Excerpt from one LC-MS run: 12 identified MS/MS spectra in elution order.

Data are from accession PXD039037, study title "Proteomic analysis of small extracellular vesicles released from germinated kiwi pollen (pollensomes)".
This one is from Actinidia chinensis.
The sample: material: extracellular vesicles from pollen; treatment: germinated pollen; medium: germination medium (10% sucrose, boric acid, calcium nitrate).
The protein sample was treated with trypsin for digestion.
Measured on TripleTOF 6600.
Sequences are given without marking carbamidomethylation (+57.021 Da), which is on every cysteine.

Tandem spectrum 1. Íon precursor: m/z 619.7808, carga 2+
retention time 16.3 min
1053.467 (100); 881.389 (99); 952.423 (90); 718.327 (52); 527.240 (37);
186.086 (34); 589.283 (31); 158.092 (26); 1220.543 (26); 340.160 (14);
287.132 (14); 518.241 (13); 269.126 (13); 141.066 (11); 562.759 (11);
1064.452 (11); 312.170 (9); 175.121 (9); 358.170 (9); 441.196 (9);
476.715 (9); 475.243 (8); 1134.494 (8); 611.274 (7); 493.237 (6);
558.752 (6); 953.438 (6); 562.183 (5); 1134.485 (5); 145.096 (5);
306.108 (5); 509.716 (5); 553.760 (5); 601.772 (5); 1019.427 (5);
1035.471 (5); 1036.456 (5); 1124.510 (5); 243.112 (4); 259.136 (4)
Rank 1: NATAYENYHR
Confidence: 0.99
Ion assignments: 175.121 y1 +R | 475.243 y3 +YH | 589.283 y4 +N | 718.327 y5 +E | 881.389 y6 +Y | 441.196 y6^2 | 952.423 y7 +A | 476.715 y7^2 | 1053.467 y8 +T | 527.240 y8^2 | 1124.510 y9 +A | 562.759 y9^2 | 186.086 b2 +NA | 287.132 b3 +T | 358.170 b4 +A | 1064.452 b9 | 1035.471 y8-H2O | 1036.456 y8-NH3 | 518.241 y8-H2O^2 | 553.760 y9-H2O^2 | 269.126 b3-H2O | 340.160 b4-H2O | 158.092 a2 | 259.136 a3 | 611.274 precursor-NH3^2

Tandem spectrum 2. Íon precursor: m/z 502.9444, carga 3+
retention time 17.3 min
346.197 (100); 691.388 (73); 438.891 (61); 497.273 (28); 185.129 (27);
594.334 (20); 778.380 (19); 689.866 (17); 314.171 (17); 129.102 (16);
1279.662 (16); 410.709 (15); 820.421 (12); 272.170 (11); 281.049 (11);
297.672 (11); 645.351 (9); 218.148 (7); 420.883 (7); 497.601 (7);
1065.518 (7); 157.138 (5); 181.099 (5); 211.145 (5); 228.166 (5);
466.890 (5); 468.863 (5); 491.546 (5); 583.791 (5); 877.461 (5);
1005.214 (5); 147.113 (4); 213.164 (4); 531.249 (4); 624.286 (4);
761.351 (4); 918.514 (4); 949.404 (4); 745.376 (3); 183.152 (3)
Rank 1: KVLTSTVGMKDEAK
Confidence: 0.99
Ion assignments: 147.113 y1 +K | 218.148 y2 +A | 778.380 y7 | 877.461 y8 +V | 1065.518 y10 +ST | 583.791 y11^2 +T | 1279.662 y12 +L | 689.866 y13^2 +V | 645.351 b12^2 | 129.102 y1-H2O | 761.351 y7-NH3 | 211.145 b2-NH3 | 497.273 precursor-NH3^3

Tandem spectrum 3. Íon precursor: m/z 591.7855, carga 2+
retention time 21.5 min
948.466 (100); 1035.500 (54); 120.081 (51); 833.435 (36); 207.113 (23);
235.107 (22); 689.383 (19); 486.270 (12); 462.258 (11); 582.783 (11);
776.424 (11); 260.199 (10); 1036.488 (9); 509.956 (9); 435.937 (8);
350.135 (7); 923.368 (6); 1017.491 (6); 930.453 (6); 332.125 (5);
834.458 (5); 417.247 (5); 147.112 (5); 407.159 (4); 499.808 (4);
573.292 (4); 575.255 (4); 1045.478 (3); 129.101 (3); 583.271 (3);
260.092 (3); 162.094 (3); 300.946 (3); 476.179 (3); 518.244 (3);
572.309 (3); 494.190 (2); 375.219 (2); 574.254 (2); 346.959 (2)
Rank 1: FSDGSVQSDIK
Confidence: 0.99
Ion assignments: 147.112 y1 +K | 260.199 y2 +I | 375.219 y3 +D | 462.258 y4 +S | 689.383 y6 +VQ | 776.424 y7 +S | 833.435 y8 +G | 948.466 y9 +D | 1035.500 y10 +S | 518.244 y10^2 | 235.107 b2 +FS | 350.135 b3 +D | 407.159 b4 +G | 494.190 b5 +S | 923.368 b9 | 129.101 y1-H2O | 572.309 y5-H2O | 573.292 y5-NH3 | 930.453 y9-H2O | 1017.491 y10-H2O | 332.125 b3-H2O | 476.179 b5-H2O | 575.255 b6-H2O | 207.113 a2 | 582.783 precursor-H2O^2 | 583.271 precursor-NH3^2 | 120.081 immonium F

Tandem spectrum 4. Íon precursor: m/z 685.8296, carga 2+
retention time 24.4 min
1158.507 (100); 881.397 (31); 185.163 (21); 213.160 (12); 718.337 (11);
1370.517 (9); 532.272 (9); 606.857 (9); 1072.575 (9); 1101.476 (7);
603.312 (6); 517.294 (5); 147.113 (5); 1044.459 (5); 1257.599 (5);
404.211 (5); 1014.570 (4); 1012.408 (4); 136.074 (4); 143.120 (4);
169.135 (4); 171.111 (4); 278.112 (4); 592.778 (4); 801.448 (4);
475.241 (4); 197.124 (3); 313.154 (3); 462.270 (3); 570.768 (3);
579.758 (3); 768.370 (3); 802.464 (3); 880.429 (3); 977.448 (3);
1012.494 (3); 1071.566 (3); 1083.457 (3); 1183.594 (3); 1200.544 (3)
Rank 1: LVGGYYDAGDNVK
Confidence: 0.99
Ion assignments: 147.113 y1 +K | 532.272 y5 | 603.312 y6 +A | 718.337 y7 +D | 881.397 y8 +Y | 1044.459 y9 +Y | 1101.476 y10 +G | 1158.507 y11 +G | 579.758 y11^2 | 1257.599 y12 +V | 213.160 b2 +LV | 768.370 b7 | 1083.457 y10-H2O | 185.163 a2 | 278.112 int GGY | 136.074 immonium Y

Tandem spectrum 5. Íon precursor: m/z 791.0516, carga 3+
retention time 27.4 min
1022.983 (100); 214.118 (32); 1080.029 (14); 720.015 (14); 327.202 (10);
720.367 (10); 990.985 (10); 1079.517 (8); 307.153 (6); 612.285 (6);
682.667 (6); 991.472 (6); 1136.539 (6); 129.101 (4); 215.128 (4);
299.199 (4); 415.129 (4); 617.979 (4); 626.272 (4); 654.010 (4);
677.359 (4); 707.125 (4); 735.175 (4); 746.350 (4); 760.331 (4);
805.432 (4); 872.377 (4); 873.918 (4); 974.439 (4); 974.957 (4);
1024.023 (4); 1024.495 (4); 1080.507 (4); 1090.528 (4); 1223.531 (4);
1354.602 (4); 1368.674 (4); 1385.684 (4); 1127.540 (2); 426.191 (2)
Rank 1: VNLPNSDM(ox)VGHTGDIGATVVACK
Confidence: 0.90
Ion assignments: 677.359 y6 | 805.432 y8 +GA | 1385.684 y14 | 873.918 y17^2 +DM(ox)V | 974.439 y19^2 +NS | 1022.983 y20^2 +P | 1079.517 y21^2 +L | 720.015 y21^3 | 1136.539 y22^2 +N | 214.118 b2 +VN | 327.202 b3 +L | 129.101 y1-H2O | 1368.674 y14-NH3 | 1127.540 y22-H2O^2 | 1024.495 b21-NH3^2

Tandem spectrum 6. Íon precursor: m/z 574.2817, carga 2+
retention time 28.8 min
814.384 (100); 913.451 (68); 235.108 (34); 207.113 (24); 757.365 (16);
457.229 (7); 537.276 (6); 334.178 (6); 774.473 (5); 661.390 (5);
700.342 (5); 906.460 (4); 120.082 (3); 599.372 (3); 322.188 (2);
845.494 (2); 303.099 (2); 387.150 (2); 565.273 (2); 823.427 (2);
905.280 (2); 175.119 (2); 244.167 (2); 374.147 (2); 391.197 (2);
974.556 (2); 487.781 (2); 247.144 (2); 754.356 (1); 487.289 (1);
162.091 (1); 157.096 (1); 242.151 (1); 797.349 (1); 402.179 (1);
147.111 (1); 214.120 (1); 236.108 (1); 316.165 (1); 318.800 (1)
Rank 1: SFVGGYNTFR
Confidence: 0.99
Ion assignments: 175.119 y1 +R | 322.188 y2 +F | 537.276 y4 +NT | 700.342 y5 +Y | 757.365 y6 +G | 814.384 y7 +G | 913.451 y8 +V | 457.229 y8^2 | 235.108 b2 +SF | 334.178 b3 +V | 391.197 b4 +G | 797.349 y7-NH3 | 316.165 b3-H2O | 207.113 a2 | 565.273 precursor-H2O^2 | 157.096 int VG | 214.120 int VGG | 247.144 int FV | 120.082 immonium F | 236.108 b2 13C

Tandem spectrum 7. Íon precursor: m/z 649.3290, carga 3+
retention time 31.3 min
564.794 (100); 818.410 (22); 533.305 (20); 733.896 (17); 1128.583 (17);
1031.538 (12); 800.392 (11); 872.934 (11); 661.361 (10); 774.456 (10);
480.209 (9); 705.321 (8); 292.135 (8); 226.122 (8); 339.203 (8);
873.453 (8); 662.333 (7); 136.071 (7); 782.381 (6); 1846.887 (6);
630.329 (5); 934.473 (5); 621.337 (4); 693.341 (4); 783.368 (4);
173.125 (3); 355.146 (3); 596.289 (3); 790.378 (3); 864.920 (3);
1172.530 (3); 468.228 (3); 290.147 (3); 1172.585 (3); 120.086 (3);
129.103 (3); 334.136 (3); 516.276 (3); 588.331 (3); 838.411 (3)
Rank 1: STYQPQLPPCLQGTTVR
Confidence: 0.99
Ion assignments: 533.305 y5 | 661.361 y6 +Q | 774.456 y7 +L | 934.473 y8 +C | 1031.538 y9 +P | 516.276 y9^2 | 1128.583 y10 +P | 564.794 y10^2 | 621.337 y11^2 +L | 733.896 y13^2 +PQ | 480.209 b4 | 705.321 b6 +PQ | 818.410 b7 +L | 1172.530 b10 +PPC | 334.136 b3-H2O | 800.392 b7-H2O | 339.203 int PQL | 355.146 int PPC | 468.228 int LPPC | 596.289 int PPCLQ | 693.341 int PQLPPC

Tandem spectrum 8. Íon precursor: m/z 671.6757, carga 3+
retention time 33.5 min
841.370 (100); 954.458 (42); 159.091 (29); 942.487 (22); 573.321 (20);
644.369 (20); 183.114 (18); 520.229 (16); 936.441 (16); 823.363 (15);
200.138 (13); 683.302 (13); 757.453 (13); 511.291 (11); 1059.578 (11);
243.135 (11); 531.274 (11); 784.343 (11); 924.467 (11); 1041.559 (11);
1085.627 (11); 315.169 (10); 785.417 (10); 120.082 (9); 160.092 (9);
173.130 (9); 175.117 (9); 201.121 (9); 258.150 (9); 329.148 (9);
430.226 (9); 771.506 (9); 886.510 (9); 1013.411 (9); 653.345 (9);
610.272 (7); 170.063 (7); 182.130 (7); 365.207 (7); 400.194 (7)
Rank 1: LSTASAIASGTVLGTYEDTR
Confidence: 0.90
Ion assignments: 175.117 y1 +R | 520.229 y4 +EDT | 683.302 y5 +Y | 784.343 y6 +T | 841.370 y7 +G | 954.458 y8 +L | 201.121 b2 +LS | 531.274 b6 | 644.369 b7 +I | 1059.578 b12 | 823.363 y7-H2O | 936.441 y8-H2O | 183.114 b2-H2O | 942.487 b11-H2O | 1041.559 b12-H2O | 173.130 a2

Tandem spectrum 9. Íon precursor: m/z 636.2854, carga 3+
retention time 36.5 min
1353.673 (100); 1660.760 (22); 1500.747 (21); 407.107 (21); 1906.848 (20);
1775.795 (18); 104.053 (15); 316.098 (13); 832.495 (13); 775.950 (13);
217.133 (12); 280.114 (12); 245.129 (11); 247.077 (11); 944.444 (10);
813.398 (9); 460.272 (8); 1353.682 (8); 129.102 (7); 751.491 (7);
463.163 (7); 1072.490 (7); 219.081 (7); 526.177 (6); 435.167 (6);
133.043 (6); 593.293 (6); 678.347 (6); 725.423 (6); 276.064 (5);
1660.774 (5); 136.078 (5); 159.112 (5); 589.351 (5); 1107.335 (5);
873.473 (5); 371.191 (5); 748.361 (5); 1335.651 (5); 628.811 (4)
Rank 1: MDCFPALQMHTDWVR
Confidence: 0.99
Ion assignments: 460.272 y3 +WVR | 813.398 y6 +HTD | 944.444 y7 +M | 1072.490 y8 +Q | 593.293 y9^2 +L | 628.811 y10^2 +A | 1353.673 y11 +P | 1500.747 y12 +F | 1660.774 y13 +C | 1775.795 y14 +D | 247.077 b2 +MD | 407.107 b3 +C | 1335.651 y11-H2O | 219.081 a2 | 1906.848 precursor | 217.133 int FP-CO | 245.129 int FP | 276.064 int DC | 104.053 immonium M | 133.043 immonium C(cam)

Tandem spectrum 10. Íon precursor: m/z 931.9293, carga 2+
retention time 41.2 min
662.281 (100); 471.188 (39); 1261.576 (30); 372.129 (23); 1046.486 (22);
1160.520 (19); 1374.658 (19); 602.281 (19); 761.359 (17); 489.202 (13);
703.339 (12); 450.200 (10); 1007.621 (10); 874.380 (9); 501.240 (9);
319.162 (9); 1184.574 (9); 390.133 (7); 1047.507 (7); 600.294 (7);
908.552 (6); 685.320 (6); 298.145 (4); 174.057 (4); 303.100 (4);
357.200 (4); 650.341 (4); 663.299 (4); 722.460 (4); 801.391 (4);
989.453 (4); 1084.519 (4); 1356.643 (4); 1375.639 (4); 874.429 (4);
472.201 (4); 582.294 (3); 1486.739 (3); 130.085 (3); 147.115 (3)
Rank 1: (ac)-MESVLTNGDLVPDMGDK
Confidence: 0.99
Ion assignments: 147.115 y1 +K | 319.162 y3 +GD | 450.200 y4 +M | 662.281 y6 +PD | 761.359 y7 +V | 874.429 y8 +L | 989.453 y9 +D | 1046.486 y10 +G | 1160.520 y11 +N | 1261.576 y12 +T | 1374.658 y13 +L | 174.057 b1 +(ac)-M | 303.100 b2 +E | 390.133 b3 +S | 489.202 b4 +V | 602.281 b5 +L | 703.339 b6 +T | 130.085 y1-NH3 | 1356.643 y13-H2O | 372.129 b3-H2O | 471.188 b4-H2O | 685.320 b6-H2O | 1084.519 b10-H2O

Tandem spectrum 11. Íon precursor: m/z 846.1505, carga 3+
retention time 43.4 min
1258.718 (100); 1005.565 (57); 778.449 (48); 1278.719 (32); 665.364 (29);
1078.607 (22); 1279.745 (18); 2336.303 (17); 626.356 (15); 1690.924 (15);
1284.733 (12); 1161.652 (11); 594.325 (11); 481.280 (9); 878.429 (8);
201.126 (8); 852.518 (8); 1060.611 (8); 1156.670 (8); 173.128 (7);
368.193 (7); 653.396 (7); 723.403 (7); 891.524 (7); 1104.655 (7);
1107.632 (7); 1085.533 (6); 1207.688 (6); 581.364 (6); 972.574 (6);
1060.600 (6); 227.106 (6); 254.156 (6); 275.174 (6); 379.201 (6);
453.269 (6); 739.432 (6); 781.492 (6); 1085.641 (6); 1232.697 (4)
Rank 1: VTPEILKPDITAPGVNIIAAFTGAK
Confidence: 0.99
Ion assignments: 275.174 y3 +GAK | 594.325 y6 +AFT | 665.364 y7 +A | 778.449 y8 +I | 891.524 y9 +I | 1005.565 y10 +N | 1104.655 y11 +V | 1161.652 y12 +G | 1258.718 y13 +P | 2336.303 y23 | 201.126 b2 +VT | 653.396 b6 | 781.492 b7 +K | 1207.688 b11 | 1278.719 b12 +A | 173.128 a2 | 368.193 int PGVN | 453.269 int PEIL | 481.280 int PGVNI | 581.364 int PEILK

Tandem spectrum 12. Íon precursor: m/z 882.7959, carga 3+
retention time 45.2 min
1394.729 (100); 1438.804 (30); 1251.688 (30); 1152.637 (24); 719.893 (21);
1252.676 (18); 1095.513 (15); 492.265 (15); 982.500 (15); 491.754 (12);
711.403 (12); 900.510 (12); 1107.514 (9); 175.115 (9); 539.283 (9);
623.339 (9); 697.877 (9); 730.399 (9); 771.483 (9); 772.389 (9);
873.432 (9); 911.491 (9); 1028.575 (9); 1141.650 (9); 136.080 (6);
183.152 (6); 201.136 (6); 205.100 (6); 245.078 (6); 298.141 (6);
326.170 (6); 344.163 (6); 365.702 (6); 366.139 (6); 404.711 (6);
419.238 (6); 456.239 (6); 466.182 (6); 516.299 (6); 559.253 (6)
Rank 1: SQSQQLFEFLPEAIQEQLLLER
Confidence: 0.90
Ion assignments: 771.483 y6 | 900.510 y7 +E | 1028.575 y8 +Q | 1141.650 y9 +I | 1438.804 y12 +PEA | 719.893 y12^2 | 559.253 b5 | 1095.513 b9 | 298.141 int PEA | 539.283 int PEAIQ